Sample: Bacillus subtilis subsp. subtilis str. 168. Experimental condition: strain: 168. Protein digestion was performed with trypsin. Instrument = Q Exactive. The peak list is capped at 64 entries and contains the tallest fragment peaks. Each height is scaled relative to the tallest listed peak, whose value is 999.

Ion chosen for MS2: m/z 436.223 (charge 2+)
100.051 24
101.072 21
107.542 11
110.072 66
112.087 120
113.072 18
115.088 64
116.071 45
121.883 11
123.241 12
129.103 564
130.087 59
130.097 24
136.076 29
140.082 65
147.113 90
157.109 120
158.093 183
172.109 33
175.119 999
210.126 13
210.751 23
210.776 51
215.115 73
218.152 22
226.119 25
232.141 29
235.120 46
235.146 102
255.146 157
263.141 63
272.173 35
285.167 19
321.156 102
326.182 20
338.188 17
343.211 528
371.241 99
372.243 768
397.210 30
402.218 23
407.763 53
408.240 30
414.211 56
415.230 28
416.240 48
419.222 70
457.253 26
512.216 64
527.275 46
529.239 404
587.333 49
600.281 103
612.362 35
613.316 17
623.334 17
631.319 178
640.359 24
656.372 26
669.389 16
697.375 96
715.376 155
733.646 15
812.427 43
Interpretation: RGAEDAPR (secure)
Molecular formula: C34H58N14O13 | Calculated mass: 870.4308 Da | Cleavages seen: 5 of 7 | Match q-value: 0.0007 | Taxon: Bacillus subtilis | Order taken from the database: R1-A3
Matched peaks: 112.087 [R-NH3 immonium], 157.109 [y1-H2O], 158.093 [y1-NH3], 175.119 [y1], 255.146 [y2-NH3], 272.173 [y2], 285.167 [b3], 326.182 [y3-NH3], 343.211 [y3], 414.211 [b4], 512.216 [b5-NH3], 529.239 [b5], 600.281 [b6]